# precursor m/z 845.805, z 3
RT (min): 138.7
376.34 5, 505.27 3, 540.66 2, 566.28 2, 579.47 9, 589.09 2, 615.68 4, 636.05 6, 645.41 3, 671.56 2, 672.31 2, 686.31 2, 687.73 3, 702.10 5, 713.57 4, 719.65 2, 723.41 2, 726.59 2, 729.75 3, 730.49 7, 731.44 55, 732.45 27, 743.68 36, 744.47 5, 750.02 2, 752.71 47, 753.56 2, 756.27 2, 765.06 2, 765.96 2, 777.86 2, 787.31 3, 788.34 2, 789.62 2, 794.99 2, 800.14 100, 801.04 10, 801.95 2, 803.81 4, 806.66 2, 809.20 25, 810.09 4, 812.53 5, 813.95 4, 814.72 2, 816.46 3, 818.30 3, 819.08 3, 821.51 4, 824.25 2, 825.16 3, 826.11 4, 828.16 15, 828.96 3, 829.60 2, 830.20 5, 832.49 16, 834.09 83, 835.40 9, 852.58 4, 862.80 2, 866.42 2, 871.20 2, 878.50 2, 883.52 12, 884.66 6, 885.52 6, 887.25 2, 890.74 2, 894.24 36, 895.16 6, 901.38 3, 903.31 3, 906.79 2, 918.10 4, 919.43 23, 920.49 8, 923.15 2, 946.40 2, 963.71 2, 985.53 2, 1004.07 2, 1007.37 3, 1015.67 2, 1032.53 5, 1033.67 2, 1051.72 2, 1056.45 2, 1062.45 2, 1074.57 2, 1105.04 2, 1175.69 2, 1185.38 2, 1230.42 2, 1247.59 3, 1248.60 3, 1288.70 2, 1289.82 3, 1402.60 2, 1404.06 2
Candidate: [+229.1629]-EITLLM[+15.9949]QTLNTLSTPEEK[+229.1629]
Reliability: very strong, 99%
Monoisotopic mass: 2534.3919 Da
Share of listed intensity explained: 52%
Bonds covered: 8 of 17
Organism: Homo sapiens
Measured neutral mass: 2534.393 Da
Residues the ladder does not order: E1-Q7, L9-T11, P15-E16
Peak assignments:
376.34 → y1
505.27 → y2
579.47 → b8-H2O²⁺
731.44 → y4
732.45 → y4+i
743.68 → b11-H2O²⁺
752.71 → b11²⁺
800.14 → b12-H2O²⁺
809.20 → b12²⁺
832.49 → y5
894.24 → b14-H2O²⁺
919.43 → y6
920.49 → y6+i
1074.57 → b7
1175.69 → b8

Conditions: Sample from Homo sapiens. Recorded for this sample: fraction: 18. Digestion was done with trypsin. Acquired on Orbitrap Fusion Lumos with CID. The fragment scans are low resolution (about ±0.5 m/z).